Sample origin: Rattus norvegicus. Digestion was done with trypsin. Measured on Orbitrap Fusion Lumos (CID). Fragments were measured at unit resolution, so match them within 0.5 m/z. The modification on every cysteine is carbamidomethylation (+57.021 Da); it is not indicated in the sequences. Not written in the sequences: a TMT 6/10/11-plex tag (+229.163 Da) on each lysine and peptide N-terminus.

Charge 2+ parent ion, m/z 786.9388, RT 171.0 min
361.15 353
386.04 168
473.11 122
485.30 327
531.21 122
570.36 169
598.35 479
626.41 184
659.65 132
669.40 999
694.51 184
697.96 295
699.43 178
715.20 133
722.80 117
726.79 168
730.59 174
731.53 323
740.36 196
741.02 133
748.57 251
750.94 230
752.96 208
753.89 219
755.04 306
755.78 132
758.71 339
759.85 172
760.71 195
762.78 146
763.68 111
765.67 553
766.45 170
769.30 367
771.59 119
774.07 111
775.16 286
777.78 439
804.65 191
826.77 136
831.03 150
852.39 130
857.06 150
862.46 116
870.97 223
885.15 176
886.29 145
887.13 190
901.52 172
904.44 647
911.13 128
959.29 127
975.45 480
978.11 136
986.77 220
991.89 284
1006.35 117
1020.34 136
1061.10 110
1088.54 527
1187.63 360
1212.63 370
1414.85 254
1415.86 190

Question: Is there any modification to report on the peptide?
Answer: The answer is no.

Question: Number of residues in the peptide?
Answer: Residues: 12.

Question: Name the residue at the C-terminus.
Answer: R, that is, arginine.

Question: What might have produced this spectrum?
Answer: GVVLAPYGPEWR
Conf.: almost certain, 99%

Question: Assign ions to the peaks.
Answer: [(669.40, "b5"), (904.44, "y7"), (1088.54, "y9"), (975.45, "y8"), (598.35, "b4"), (777.78, "prec-H2O²⁺"), (1212.63, "b10"), (1187.63, "y10"), (361.15, "y2"), (485.30, "b3"), (748.57, "b6-H2O"), (901.52, "a7"), (570.36, "a4")]

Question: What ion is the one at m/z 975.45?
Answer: m/z: 975.45 | Ion: y8 | Description: the last 8 residues (APYGPEWR), charge 1+

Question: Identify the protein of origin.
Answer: Cytochrome P450 2D26 (Cyp2d26, P10634), residues 121 to 132; the same sequence is also encoded elsewhere (other genes: 1).

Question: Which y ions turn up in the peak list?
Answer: y2, y7, y8, y9 and y10.